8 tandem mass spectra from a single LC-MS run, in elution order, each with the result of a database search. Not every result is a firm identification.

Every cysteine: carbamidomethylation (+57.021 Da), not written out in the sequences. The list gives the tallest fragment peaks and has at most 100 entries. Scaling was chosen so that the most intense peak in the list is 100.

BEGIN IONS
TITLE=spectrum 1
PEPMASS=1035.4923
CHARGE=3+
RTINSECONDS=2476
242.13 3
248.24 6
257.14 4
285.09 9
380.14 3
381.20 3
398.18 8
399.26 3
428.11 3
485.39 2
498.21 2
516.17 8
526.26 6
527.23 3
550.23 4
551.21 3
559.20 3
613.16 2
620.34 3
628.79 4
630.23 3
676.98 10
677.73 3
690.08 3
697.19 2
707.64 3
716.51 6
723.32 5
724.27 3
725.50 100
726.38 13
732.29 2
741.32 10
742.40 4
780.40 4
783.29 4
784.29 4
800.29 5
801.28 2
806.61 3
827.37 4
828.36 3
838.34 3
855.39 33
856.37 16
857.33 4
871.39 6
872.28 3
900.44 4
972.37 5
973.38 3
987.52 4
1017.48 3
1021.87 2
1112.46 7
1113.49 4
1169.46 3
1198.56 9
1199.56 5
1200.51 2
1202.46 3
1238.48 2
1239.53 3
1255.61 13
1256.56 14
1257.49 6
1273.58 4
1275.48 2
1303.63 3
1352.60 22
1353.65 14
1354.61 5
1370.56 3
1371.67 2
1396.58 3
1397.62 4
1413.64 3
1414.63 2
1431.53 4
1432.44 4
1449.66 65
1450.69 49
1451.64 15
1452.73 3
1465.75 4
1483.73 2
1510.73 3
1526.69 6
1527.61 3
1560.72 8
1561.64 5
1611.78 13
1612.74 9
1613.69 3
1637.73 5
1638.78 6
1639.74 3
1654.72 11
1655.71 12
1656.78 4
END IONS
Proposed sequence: HFIQSQN[Deamidated]PCGSRLQPPGPETSSFSSQTK with an M+1 precursor [0.70]; else HFIQSQ[Deamidated]NPCGSRLQPPGPETSSFSSQTK with an M+1 precursor [0.10]
Peak annotations for the leading candidate: y14^2 (725.50) | y14 (1449.66) | y14 13C (1450.69) | y13 (1352.60) | y12 (1255.61) | b14 13C (1655.71) | b14 (1654.72) | b6 (741.32) | y13^2 (676.98) | b2 (285.09) | y11 (1198.56) | b3 (398.18) | b4 (526.26) | y8 (871.39) | b13 (1526.69) | y2 (248.24) | y9 (972.37) | y11 13C (1199.56) | b6-H2O (723.32) | b14-NH3 (1637.73) | y7 (784.29) | b6 13C (742.40) | a2 (257.14) | y5 (550.23) | b12-NH3 13C (1397.62) | b12-NH3 (1396.58) | b3-H2O (380.14) | b11-H2O (1239.53) | b7-H2O (838.34) | b4 13C (527.23) | y8 13C (872.28) | b12 (1413.64) | b13 13C (1527.61) | y9 13C (973.38) | b12 13C (1414.63) | y12-NH3 (1238.48) | y27^2 (1483.73)

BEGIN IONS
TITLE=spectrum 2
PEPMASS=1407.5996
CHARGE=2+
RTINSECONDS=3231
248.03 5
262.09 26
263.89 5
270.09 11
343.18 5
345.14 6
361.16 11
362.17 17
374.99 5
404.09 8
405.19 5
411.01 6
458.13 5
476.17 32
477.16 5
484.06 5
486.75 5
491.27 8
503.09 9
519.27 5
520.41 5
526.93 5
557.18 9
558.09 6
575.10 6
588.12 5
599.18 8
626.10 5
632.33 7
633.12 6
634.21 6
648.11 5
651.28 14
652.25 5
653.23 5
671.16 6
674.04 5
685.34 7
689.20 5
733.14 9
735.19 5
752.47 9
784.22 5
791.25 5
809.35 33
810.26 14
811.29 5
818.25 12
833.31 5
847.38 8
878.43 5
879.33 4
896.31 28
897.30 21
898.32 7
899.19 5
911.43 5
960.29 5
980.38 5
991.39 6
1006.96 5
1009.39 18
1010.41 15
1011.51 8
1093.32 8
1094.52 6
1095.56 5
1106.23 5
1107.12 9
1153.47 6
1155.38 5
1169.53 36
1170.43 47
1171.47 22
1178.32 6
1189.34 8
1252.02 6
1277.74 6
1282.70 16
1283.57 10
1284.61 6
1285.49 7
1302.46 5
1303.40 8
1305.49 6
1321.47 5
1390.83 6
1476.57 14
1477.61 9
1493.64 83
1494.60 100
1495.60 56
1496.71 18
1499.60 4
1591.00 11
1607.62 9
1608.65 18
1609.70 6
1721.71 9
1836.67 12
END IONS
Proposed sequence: TCVDVNECDLNPNICLSGTCENTK with an M+1 precursor [0.55]; else TCVDVNECDLNPN[Deamidated]ICLSGTCENTK [0.15]; else TCVDVNECDLN[Deamidated]PNICLSGTCENTK [0.15]
Peak annotations for the leading candidate: y13 (1493.64) | y10 (1169.53) | y7 (809.35) | b4 (476.17) | y8 (896.31) | b2 (262.09) | y9 (1009.39) | y3 (362.17) | y11 (1282.70) | y5 (651.28) | y13-NH3 (1476.57) | y7 13C (810.26) | b7 (818.25) | b3 (361.16) | y11 13C (1283.57) | y6 (752.47) | y13-NH3 13C (1477.61) | y14 (1607.62) | b5-H2O (557.18) | b10-NH3 (1189.34) | y4 (491.27) | b9 (1093.32) | b11-NH3 (1303.40) | y9-H2O (991.39) | b9 13C (1094.52) | y5-NH3 (634.21) | b5 (575.10) | y3-NH3 (345.14) | y8-H2O (878.43) | b11-H2O (1302.46) | b4-H2O (458.13) | b8-H2O (960.29) | y7-H2O (791.25) | b3-H2O (343.18) | b4 13C (477.16) | y2 (248.03) | y5 13C (652.25) | y6-NH3 (735.19) | b6 (689.20)

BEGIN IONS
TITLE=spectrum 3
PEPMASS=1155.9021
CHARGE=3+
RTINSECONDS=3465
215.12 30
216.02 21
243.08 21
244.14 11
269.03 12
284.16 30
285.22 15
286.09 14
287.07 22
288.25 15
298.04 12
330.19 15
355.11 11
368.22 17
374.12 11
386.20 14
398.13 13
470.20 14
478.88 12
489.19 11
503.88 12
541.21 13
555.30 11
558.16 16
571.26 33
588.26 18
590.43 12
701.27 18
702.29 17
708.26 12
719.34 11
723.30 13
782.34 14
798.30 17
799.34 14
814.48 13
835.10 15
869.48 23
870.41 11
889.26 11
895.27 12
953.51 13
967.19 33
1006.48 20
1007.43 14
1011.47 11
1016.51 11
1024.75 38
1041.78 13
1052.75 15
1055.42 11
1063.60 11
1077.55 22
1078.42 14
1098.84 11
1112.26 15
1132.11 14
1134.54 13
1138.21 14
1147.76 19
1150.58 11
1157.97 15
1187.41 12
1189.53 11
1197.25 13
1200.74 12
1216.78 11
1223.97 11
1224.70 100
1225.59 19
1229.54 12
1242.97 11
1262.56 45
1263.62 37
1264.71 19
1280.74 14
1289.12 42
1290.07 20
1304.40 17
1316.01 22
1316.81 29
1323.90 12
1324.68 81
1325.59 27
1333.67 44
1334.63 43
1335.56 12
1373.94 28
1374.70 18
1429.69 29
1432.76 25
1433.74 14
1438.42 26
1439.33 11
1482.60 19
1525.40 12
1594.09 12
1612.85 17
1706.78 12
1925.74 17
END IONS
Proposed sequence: IESSSSQVAEGQTLDLNCLVAGQAHAQ[Deamidated]VTWHK [0.45]; else IESSSSQVAEGQTLDLNCLVAGQ[Deamidated]AHAQVTWHK [0.40]; else IESSSSQVAEGQTLDLN[Deamidated]CLVAGQAHAQVTWHK [0.05]
Positional isomers that this scan does not fully resolve.
Peak annotations for the leading candidate: y22^2 (1224.70) | y24^2 (1324.68) | y23^2 (1289.12) | y18^2 (1024.75) | y11 (1263.62) | y4 (571.26) | y17^2 (967.19) | a2 (215.12) | y2 (284.16) | y26^2 (1438.42) | b2 (243.08) | y11 13C (1264.71) | b7-H2O (701.27) | b3 (330.19) | y8 (1007.43) | y6 (799.34) | y6-NH3 (782.34) | y13 (1433.74) | y20^2 (1132.11) | y3 (470.20) | b16-H2O^2 (814.48) | y28^2 (1525.40) | y15 (1706.78) | y10-NH3 (1189.53) | y7 (870.41) | b7 (719.34)

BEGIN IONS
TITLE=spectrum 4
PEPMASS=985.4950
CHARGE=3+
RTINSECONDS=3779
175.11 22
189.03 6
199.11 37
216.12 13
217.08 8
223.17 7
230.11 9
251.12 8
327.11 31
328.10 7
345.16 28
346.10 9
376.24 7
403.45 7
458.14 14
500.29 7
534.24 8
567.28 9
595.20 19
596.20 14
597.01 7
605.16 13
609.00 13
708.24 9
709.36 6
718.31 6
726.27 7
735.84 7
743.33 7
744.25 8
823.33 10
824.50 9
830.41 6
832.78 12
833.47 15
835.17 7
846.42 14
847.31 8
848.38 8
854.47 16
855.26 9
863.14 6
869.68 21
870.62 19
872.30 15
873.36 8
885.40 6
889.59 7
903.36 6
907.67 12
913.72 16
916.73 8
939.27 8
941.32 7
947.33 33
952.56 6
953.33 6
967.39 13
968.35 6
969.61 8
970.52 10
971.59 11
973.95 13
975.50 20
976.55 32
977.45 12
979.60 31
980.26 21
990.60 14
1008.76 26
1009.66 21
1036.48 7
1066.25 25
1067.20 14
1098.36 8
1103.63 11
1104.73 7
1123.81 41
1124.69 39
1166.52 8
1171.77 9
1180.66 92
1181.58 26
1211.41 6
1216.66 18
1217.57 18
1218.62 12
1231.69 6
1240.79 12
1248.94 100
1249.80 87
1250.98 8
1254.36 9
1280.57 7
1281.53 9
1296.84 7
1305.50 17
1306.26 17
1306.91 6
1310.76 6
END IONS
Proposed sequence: DTQIHLDDALRSQ[Deamidated]EDLKEQLAMVER [0.65]; else DTQIHLDDALRSQEDLKEQLAMVER with an M+1 precursor [0.10]
Peak annotations for the leading candidate: y21^2 (1248.94) | y20^2 (1180.66) | y19^2 (1123.81) | b2-H2O (199.11) | y24^3 (947.33) | precursor-H2O^3 (979.60) | b3-H2O (327.11) | b3 (345.16) | y1 (175.11) | y8 (975.50) | b5 (595.20) | y10 (1216.66) | y23^3 (913.72) | b17^2 (990.60) | y7 (846.42) | b4 (458.14) | y16^2 (973.95) | y5 (605.16) | y10^2 (609.00) | y9 (1103.63) | b7 (823.33) | y20-H2O^2 (1171.77) | b6 (708.24) | a5 (567.28) | y7 13C (847.31) | y4 (534.24) | y9 13C (1104.73) | y6 (718.31) | a2 (189.03)

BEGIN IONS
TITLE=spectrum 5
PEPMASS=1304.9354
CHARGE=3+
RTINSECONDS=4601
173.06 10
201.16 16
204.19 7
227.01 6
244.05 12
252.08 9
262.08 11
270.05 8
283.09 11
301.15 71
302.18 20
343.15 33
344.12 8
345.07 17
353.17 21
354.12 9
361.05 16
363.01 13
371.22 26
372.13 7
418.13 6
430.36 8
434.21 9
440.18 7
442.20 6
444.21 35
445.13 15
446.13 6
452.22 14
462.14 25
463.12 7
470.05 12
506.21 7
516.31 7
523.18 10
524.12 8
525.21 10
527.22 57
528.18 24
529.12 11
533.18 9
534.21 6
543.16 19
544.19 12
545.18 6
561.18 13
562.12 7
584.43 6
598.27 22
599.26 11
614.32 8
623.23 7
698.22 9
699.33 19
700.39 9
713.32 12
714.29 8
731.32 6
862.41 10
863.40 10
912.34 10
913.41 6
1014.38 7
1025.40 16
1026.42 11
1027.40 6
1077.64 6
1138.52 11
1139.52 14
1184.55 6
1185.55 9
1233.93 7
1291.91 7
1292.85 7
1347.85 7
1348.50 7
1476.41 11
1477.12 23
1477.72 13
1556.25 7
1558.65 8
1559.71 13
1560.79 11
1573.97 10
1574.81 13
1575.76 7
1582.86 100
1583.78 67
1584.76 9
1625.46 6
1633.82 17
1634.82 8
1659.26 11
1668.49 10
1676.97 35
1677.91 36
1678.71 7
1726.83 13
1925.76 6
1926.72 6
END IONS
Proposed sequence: VTCTVSTPDGAELDVDVVEN[Deamidated]HDGTFDIYYTAPEPGK [0.70]
Peak annotations: y29^2 (1582.86) | y3 (301.15) | y5 (527.22) | y31^2 (1676.97) | b4-H2O (444.21) | b3-H2O (343.15) | b4 (462.14) | y5 13C (528.18) | y27^2 (1477.12) | y6 (598.27) | b5-H2O (543.16) | y7 (699.33) | b2 (201.16) | y9 (1025.40) | b3 (361.05) | b5 (561.18) | y10 (1138.52) | y3-H2O (283.09) | y9 13C (1026.42) | y6 13C (599.26) | y8 (862.41) | a2 (173.06) | y7 13C (700.39) | a4 (434.21) | y14 (1558.65) | y2 (204.19) | b4 13C (463.12) | y22^2 (1233.93) | y19^2 (1077.64) | y17 13C (1926.72) | b7-H2O (731.32) | y17 (1925.76) | y21^2 (1184.55)

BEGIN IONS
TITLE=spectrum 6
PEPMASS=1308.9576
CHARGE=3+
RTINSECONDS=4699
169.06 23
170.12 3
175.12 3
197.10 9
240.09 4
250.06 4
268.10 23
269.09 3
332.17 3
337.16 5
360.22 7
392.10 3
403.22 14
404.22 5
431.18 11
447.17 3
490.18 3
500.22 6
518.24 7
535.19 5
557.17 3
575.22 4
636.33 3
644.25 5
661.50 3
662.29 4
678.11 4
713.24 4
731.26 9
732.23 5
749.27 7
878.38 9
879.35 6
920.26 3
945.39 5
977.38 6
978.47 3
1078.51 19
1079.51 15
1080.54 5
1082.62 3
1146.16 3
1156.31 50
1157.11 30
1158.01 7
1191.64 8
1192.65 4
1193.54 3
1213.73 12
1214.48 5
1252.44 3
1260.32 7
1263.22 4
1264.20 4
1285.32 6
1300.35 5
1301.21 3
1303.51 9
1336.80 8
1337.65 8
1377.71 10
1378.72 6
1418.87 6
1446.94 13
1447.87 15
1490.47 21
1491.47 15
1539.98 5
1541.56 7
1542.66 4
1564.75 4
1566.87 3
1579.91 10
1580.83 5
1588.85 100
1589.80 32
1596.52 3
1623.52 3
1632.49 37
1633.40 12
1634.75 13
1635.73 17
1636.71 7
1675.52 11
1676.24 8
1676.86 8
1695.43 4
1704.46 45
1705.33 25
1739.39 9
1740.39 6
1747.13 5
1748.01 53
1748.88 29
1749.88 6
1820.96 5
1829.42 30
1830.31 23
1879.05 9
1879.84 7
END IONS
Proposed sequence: APVYSGSSPVSGYFVDFREEDAGEWITVNQ[Deamidated]TTTASR [0.40]; else APVYSGSSPVSGYFVDFREEDAGEWITVN[Deamidated]QTTTASR [0.25]
Positional isomers that this scan does not fully resolve.
Peak annotations for the leading candidate: y28^2 (1588.85) | y32^2 (1748.01) | y20^2 (1156.31) | y31^2 (1704.46) | y29^2 (1632.49) | y33^2 (1829.42) | b2 (169.06) | b3 (268.10) | y26^2 (1490.47) | y15 (1635.73) | y10 (1079.51) | a4 (403.22) | y25^2 (1446.94) | b4 (431.18) | y30^2 (1675.52) | y28-H2O^2 (1579.91) | y34^2 (1879.05) | b8-H2O (731.26) | y15 13C (1636.71) | b8 (749.27) | b5-H2O (500.22) | y10 13C (1080.54) | b7-H2O (644.25) | y5 (535.19) | b8-H2O 13C (732.23) | b10 (945.39) | b7 (662.29) | y14 (1564.75) | b3-H2O (250.06) | b6 (575.22) | a3 (240.09) | y1 (175.12) | b6-H2O (557.17) | b13 (1252.44) | y6 (636.33)

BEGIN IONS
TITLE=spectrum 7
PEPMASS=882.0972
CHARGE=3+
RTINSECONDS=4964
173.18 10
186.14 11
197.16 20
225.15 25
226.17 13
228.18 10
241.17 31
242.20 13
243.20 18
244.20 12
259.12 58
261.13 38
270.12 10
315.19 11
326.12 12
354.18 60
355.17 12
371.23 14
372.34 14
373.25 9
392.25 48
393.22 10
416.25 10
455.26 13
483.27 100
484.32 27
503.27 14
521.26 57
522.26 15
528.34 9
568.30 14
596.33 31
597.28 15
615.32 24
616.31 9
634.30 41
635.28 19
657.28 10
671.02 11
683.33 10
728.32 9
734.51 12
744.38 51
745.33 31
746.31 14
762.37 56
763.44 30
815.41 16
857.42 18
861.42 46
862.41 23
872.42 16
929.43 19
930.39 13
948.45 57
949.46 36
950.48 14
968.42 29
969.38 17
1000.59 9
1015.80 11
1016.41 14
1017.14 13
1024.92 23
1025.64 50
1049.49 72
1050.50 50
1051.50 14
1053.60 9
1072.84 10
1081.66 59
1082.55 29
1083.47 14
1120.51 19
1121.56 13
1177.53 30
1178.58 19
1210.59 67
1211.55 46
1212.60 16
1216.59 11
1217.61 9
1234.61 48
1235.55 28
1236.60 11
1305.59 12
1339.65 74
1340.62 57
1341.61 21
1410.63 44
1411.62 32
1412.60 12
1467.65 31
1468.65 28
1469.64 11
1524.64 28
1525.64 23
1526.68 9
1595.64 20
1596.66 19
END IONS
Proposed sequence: ELEEISERLE[Dehydrated]EAGGATSVQIEMNK [0.25]; else ELEE[Dehydrated]ISERLEEAGGATSVQIEMNK [0.20]; else ELEEISE[Dehydrated]RLEEAGGATSVQIEMNK [0.15]; else ELEEISERLEE[Dehydrated]AGGATSVQIEMNK [0.15]
Positional isomers that this scan does not fully resolve.
Peak annotations for the leading candidate: b11 (1339.65) | y9 (1049.49) | b10 (1210.59) | b3-H2O (354.18) | y8 (948.45) | y4 (521.26) | b11 13C (1340.62) | y6 (762.37) | y6-H2O (744.38) | y9 13C (1050.50) | y12 (1234.61) | y3 (392.25) | b10 13C (1211.55) | y7 (861.42) | b12 (1410.63) | y5 (634.30) | y2 (261.13) | y8 13C (949.46) | b12 13C (1411.62) | y6-H2O 13C (745.33) | b13 (1467.65) | y11 (1177.53) | y6 13C (763.44) | b8-H2O (968.42) | b13 13C (1468.65) | y12 13C (1235.55) | b14 (1524.64) | b2-H2O (225.15) | b14 13C (1525.64) | y7 13C (862.41) | y5 13C (635.28) | y11 13C (1178.58) | y10 (1120.51) | b2 or y2-H2O (243.20) | b8-H2O 13C (969.38) | y4 13C (522.26) | y10 13C (1121.56) | b13^2 (734.51) | y13 (1305.59) | b3-H2O 13C (355.17) | y12-H2O (1216.59) | b6-H2O (683.33) | y3 13C (393.22) | y20^2 (1072.84) | b20-H2O^2 (1053.60) | y12-H2O 13C (1217.61)

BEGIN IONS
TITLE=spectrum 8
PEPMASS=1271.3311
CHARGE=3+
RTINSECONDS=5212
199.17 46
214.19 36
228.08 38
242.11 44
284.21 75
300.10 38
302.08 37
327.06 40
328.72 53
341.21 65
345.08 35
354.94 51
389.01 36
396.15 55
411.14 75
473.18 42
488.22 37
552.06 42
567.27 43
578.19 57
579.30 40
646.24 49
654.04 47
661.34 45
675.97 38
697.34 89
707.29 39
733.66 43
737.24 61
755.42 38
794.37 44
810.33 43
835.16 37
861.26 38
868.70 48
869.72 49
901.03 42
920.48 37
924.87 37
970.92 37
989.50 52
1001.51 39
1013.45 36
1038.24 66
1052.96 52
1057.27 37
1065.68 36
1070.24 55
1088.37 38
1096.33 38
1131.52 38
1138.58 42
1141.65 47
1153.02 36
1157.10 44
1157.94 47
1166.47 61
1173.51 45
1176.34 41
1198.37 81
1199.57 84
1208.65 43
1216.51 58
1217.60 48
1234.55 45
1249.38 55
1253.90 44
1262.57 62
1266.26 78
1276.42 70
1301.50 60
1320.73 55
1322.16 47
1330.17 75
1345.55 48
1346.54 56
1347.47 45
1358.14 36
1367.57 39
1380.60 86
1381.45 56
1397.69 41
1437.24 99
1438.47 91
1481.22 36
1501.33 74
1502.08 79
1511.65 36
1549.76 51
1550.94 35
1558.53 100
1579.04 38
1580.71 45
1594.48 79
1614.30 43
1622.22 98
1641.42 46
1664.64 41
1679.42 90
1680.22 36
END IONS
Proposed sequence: IIGAVDQIQLTQAQLEERQAEMEGAVQSIQGELSK with an M+1 precursor [0.90]
Modifications: none; Elemental formula: C161H272N46O58S
Peak annotations: y26^2 (1437.24) | y29^2 (1622.22) | y30^2 (1679.42) | b7 (697.34) | y25^2 (1380.60) | y23^2 (1266.26) | y24^2 (1330.17) | b3 (284.21) | y27^2 (1501.33) | y21^2 (1166.47) | y12 (1216.51) | y9 (989.50) | y13 (1345.55) | y12 13C (1217.60) | a2 (199.17) | y6 (661.34) | b8 (810.33) | y8 (861.26) | y10 (1088.37)

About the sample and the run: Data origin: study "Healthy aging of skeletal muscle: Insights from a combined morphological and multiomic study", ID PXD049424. Species: Homo sapiens. The proteins underwent trypsin digestion. Acquisition: HCD on Orbitrap Fusion Lumos. Expect fragment mass errors of up to 0.5 m/z.